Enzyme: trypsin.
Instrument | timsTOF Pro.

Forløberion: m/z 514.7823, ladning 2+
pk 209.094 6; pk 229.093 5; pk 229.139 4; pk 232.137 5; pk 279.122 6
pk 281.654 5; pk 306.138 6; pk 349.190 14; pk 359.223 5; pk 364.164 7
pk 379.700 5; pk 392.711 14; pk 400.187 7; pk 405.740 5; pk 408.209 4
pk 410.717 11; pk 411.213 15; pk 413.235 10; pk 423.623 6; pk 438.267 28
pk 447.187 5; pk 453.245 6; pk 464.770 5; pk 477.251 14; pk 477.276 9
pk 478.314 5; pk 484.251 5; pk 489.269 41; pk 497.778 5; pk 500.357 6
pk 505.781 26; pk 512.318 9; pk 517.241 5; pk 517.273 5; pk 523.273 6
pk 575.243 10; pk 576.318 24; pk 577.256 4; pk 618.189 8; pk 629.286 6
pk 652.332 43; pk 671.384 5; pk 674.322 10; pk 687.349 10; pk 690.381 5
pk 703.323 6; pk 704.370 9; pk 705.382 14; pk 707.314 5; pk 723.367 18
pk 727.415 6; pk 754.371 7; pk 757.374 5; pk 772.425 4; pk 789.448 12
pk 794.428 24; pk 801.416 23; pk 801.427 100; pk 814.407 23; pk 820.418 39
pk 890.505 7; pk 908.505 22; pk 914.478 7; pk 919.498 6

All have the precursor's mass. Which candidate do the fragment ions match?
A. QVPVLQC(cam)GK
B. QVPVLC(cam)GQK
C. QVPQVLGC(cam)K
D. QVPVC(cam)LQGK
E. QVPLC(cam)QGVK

C.

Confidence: 99%
Fragment annotation: 801.427 -> y7; 438.267 -> internal PQVL; 505.781 -> p-H2O++; 576.318 -> y5; 705.382 -> b7-NH3; 477.251 -> y4; 687.349 -> y6-NH3; 704.370 -> y6; 364.164 -> y3; 453.245 -> b4